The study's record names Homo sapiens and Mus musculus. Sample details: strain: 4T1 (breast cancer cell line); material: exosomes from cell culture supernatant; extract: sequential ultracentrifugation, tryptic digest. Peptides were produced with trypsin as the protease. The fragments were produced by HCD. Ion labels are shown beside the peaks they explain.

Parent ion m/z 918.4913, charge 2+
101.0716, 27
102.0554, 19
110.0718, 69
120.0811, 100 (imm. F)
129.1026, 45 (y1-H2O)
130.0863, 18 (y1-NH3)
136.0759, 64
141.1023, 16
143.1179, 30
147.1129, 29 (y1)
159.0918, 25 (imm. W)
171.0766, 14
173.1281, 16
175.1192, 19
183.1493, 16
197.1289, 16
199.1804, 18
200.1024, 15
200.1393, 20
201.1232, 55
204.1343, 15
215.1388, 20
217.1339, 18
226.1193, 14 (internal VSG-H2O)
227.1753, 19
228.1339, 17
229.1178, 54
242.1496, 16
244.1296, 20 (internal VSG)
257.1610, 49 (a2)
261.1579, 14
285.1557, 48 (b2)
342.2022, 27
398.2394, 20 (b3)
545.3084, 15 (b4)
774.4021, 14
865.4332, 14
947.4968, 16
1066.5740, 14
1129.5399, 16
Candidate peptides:
#1 (cam)-NILFVIDVSGSMWGIK	35%
#2 none of these	65%